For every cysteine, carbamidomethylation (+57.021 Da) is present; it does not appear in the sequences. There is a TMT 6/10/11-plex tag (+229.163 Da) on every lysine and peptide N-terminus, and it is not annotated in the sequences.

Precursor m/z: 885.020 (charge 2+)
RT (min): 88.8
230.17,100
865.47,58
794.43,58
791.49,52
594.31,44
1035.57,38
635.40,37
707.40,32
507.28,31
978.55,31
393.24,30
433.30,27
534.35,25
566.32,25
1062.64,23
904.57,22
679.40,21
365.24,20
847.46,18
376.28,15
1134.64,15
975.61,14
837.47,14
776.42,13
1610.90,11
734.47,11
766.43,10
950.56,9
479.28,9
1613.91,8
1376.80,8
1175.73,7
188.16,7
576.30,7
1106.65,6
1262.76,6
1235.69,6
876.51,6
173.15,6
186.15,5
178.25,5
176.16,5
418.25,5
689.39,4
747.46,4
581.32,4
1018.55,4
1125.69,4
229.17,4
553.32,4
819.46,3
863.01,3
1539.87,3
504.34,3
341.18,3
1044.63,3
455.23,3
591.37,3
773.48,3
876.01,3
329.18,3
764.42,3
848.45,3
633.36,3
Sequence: YNSLSAIGVTTGK
Conf.: near certain, 99%
Chemical formula: C73[13C]8H135N17[15N]2O24; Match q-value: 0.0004; Protein: Flagellar hook-associated protein 2 (Dhaf_4166, B8FTT2); Residues: 369-381; Protein's organism: Desulfitobacterium hafniense; Measured neutral mass: 1768.025 Da; Stretches of unproven order: none
Peaks accounted for: 230.17 tag ion | 865.47 b_6 | 794.43 b_5 | 791.49 y_6 | 594.31 b_3 | 1035.57 b_8 | 635.40 y_4 | 707.40 b_4 | 507.28 b_2 | 978.55 b_7 | 393.24 b_1 | 433.30 y_2 | 534.35 y_3 | 566.32 a_3 | 1062.64 y_9 | 904.57 y_7 | 679.40 a_4 | 365.24 a_1 | 847.46 b_6-H2O | 376.28 y_1 | 1134.64 b_9 | 975.61 y_8 | 837.47 a_6 | 776.42 b_5-H2O | 734.47 y_5 | 766.43 a_5 | 950.56 a_7 | 479.28 a_2 | 1376.80 y_12 | 1175.73 y_10 | 576.30 b_3-H2O | 1106.65 a_9 | 1262.76 y_11 | 1235.69 b_10 | 876.51 parent-NH3^2+ | 689.39 b_4-H2O | 1018.55 b_8-NH3 | 1044.63 y_9-H2O | 773.48 y_6-H2O | 876.01 parent-H2O^2+ | 329.18 internal SAIG | 848.45 b_6-NH3

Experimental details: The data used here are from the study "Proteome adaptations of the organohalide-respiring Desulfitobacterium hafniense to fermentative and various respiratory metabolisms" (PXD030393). Source organism: Desulfitobacterium hafniense DCB-2. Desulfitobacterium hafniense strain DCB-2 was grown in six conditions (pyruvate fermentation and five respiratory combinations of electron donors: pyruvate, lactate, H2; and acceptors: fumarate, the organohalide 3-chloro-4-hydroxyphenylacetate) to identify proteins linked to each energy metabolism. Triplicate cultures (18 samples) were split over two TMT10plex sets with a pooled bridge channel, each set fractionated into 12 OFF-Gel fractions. Sample conditions: strain: DCB-2; material: cells; extract: OFF-Gel peptide fraction; fraction: 12. The digest was prepared with trypsin. Fragmentation by HCD; spectra measured on Orbitrap Fusion Lumos.